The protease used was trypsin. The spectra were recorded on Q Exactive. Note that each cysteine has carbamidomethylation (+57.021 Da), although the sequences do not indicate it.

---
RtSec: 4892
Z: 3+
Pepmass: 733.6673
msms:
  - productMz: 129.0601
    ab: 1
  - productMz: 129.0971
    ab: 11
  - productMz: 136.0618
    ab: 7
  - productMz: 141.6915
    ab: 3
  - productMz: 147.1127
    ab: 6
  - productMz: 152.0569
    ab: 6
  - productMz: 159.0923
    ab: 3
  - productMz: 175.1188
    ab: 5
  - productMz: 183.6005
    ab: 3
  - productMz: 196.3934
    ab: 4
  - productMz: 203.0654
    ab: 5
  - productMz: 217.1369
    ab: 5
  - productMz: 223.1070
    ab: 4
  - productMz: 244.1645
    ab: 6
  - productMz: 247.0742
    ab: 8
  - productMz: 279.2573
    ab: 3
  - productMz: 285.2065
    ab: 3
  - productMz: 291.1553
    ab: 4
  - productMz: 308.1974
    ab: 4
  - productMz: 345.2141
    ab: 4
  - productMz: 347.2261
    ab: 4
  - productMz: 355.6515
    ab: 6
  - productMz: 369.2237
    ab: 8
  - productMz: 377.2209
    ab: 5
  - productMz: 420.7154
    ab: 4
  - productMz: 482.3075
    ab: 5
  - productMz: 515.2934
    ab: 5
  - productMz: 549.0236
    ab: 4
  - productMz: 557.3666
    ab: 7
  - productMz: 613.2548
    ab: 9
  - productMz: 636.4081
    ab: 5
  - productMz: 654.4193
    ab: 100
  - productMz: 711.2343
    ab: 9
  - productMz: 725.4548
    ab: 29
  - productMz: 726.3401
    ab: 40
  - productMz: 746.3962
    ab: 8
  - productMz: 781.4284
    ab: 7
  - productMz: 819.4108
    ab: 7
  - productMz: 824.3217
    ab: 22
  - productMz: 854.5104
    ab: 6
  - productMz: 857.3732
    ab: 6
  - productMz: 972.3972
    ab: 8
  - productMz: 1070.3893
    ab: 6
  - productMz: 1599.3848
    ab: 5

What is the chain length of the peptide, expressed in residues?
Residues: 21.

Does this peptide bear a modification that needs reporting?
Yes, record phosphorylation on S4.

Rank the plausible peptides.
- KAGS[+79.9663]DGDIMDSSTEAPPISIK, very high, 99%

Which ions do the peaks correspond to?
147.1127 -> y1, 203.0654 -> internal-DS, 247.0742 -> internal-MD, 308.1974 -> internal-PPI, 347.2261 -> y3, 557.3666 -> y5, 613.2548 -> b7-H3PO4, 636.4081 -> y6-H2O, 654.4193 -> y6, 711.2343 -> b7, 725.4548 -> y7, 726.3401 -> b8-H3PO4, 824.3217 -> b8, 857.3732 -> b9-H3PO4, 1070.3893 -> b10

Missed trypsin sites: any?
Cleavage was missed after K1, for a total of 1.

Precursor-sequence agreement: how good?
Error in ppm: -0.6 (calculated m/z 733.6677).

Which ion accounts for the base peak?
The m/z 654.4193 peak is y6, meaning the last 6 residues (PPISIK), charge 1+.

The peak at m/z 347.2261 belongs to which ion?
It is y3 at m/z 347.2261: the last 3 residues (SIK), charge 1+.